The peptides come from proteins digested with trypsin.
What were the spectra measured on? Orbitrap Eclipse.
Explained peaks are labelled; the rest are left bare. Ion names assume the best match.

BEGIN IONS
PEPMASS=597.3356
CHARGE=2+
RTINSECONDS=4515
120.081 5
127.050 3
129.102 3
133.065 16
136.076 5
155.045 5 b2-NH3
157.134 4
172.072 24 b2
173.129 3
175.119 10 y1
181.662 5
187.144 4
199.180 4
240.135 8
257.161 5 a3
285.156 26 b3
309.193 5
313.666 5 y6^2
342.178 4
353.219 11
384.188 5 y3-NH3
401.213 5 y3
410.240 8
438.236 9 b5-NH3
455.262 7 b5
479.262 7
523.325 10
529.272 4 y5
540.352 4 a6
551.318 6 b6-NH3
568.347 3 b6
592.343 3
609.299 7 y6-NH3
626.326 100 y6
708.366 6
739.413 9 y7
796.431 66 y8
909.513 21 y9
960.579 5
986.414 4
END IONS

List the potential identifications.
GNLIGIPGAPER
Assignment confidence: high, 99%

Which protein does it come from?
ESX-3 secretion system ATPase EccB3 (eccB3, P9WNR3), residues 156 to 167.